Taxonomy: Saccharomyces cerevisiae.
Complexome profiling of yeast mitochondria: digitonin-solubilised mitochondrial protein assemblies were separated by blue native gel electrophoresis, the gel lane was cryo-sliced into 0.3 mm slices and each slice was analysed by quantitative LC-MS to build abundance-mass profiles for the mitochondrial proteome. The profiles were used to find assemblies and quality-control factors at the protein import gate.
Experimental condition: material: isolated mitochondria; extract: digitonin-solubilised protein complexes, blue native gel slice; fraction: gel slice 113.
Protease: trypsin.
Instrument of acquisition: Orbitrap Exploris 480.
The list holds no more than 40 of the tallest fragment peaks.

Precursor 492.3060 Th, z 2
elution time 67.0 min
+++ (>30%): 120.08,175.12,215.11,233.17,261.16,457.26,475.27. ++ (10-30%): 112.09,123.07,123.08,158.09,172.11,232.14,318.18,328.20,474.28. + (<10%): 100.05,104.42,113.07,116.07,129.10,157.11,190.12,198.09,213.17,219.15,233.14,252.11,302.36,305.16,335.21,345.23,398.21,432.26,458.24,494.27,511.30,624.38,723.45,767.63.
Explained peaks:
- 398.21: y3 +HNK
- 511.30: y4 +L
- 624.38: y5 +L
- 261.16: b2 +LF
- 723.45: b6
- 129.10: y1-H2O
- 494.27: y4-NH3
- 233.17: a2
- 120.08: immonium F
Peptide matches:
#1 LFVLLHNK (prob. 0.99)
PTMs: none
Elemental formula: C48H78N12O10
Mass error: +1.1 ppm
Explained intensity: 31%
Bonds covered: 5 of 7
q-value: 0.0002
Protein's organism: Saccharomyces cerevisiae